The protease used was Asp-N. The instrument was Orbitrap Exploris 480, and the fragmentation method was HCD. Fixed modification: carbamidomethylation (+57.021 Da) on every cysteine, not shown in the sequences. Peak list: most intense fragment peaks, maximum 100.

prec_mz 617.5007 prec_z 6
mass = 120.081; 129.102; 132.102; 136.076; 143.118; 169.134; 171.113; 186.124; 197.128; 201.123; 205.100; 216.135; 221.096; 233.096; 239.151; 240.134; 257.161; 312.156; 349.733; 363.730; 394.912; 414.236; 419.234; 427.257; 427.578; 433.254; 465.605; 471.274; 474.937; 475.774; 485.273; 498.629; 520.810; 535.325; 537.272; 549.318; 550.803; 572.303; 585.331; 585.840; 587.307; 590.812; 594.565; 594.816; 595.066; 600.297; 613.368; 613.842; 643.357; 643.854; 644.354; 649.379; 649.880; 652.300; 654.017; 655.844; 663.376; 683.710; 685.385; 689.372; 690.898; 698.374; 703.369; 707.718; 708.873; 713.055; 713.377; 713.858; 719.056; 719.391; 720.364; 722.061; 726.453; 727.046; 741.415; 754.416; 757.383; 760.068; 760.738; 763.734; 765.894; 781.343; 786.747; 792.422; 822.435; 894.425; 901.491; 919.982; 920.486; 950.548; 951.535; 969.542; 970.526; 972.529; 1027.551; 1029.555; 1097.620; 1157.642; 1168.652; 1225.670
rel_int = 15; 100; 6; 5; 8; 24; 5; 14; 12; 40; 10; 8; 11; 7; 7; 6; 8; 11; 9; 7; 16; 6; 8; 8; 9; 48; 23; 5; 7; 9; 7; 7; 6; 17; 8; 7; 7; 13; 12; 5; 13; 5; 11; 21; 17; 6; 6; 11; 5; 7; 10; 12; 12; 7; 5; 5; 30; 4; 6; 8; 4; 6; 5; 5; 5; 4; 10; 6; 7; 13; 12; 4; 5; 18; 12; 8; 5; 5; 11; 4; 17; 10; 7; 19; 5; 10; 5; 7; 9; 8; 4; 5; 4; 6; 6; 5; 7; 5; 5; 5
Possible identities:
- DLKQKIADKEGVPVDQQRLIFAGKQLEDSKTMA (90%)
Theoretical neutral mass: 3698.9665 Da
Matched intensity: 25%
Observed mass: 3698.961 Da
Order not shown by the fragments: D1-Q4, A7-K9, D15-R18, L19-Q25, S29-T31, M32-A33
Peaks accounted for: 201.123 [a2] | 663.376 [b12 2+] | 792.422 [y21 3+] | 727.046 [y19 3+] | 120.081 [imm(F)] | 585.331 [b10 2+] | 613.842 [b11 2+] | 221.096 [y2] | 312.156 [int. PVD] | 781.343 [y7] | 894.425 [y8] | 257.161 [int. AGK] | 537.272 [y5] | 485.273 [b4] | 652.300 [y6] | 363.730 [b6 2+] | 474.937 [b13 3+] | 520.810 [b9 2+] | 414.236 [int. KEGV] | 613.368 [b5] | 760.068 [y20 3+] | 726.453 [b6] | 683.710 [b18 3+]